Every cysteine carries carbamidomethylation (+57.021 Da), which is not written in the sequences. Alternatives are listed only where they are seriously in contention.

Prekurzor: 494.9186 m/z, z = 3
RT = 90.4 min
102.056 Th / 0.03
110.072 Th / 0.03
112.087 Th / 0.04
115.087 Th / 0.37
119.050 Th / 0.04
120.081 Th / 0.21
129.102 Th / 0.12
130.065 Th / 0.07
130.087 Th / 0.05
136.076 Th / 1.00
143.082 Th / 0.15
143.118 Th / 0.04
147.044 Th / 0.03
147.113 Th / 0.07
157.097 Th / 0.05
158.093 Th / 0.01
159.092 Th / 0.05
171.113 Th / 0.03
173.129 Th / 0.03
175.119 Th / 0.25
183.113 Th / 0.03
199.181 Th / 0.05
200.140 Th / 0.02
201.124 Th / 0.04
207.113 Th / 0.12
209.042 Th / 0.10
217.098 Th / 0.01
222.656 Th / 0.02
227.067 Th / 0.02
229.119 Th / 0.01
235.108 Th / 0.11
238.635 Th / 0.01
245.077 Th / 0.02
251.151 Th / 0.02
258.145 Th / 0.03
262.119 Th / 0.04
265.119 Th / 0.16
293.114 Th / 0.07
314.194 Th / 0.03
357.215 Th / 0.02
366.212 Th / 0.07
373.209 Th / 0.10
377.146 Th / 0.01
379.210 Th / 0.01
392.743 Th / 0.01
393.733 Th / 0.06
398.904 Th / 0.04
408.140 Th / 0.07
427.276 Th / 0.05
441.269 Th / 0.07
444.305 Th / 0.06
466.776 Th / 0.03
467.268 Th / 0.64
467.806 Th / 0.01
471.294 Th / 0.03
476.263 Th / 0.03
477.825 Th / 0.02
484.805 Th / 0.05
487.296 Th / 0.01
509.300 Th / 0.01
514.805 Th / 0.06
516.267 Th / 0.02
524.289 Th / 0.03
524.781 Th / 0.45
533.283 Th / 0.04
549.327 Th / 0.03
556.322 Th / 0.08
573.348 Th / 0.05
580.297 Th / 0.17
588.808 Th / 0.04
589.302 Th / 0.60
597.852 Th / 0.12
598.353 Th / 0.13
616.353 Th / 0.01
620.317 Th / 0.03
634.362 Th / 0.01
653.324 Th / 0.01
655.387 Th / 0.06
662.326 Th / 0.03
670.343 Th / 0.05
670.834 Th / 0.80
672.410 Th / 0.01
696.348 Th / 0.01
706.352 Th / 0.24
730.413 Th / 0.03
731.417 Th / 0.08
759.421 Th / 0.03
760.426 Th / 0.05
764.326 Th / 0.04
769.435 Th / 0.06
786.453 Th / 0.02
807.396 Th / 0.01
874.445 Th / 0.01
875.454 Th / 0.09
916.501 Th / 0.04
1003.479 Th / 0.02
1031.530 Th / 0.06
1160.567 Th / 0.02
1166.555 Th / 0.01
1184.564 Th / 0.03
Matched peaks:
| m/z | ion |
|---|---|
| 175.12 | y1 +R |
| 444.31 | y3 +LR |
| 222.66 | y3^2 |
| 573.35 | y4 +Q(+0.98) |
| 672.41 | y5 +V |
| 786.45 | y6 +N |
| 393.73 | y6^2 |
| 467.27 | y7^2 +F |
| 524.78 | y8^2 +D |
| 589.30 | y9^2 +E |
| 670.83 | y10^2 +Y |
| 706.35 | y11^2 +A |
| 143.08 | b2 +AA |
| 158.09 | y1-17 |
| 314.19 | y2-17 |
| 427.28 | y3-17 |
| 556.32 | y4-17 |
| 655.39 | y5-17 |
| 769.44 | y6-17 |
| 916.50 | y7-17 |
| 1031.53 | y8-17 |
| 516.27 | y8-17^2 |
| 1160.57 | y9-17 |
| 580.30 | y9-18^2 |
| 662.33 | y10-17^2 |
| 115.09 | a2 |
| 201.12 | int(VQ(+0.98)-28) |
| 207.11 | int(AY-28) |
| 227.07 | int(ED-18) |
| 229.12 | int(VQ(+0.98)) |
| 235.11 | int(AY) |
| 245.08 | int(ED) |
| 262.12 | int(FN) |
| 265.12 | int(YE-28) |
| 293.11 | int(YE) |
| 377.15 | int(DFN) |
| 408.14 | int(YED) |
| 102.06 | E immonium |
| 112.09 | R-17 immonium |
| 120.08 | F immonium |
| 136.08 | Y immonium |
ID: AAYEDFNVQ(+0.98)LRR
ID confidence: very high
Mods: deamidation on Q9 | Molecular formula: C65H99N19O21 | Calculated monoisotopic mass: 1481.7263 Da | Error: +5.2 ppm | Matched intensity: 72% | Source protein: Mucin-5B (MUC5B, Q9HC84) | Protein positions: 109-120 | Species: Homo sapiens | Order not shown by the fragments: L10-R11

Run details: Species: Homo sapiens. Proteins were proteolysed with trypsin. Which fragmentation method? HCD.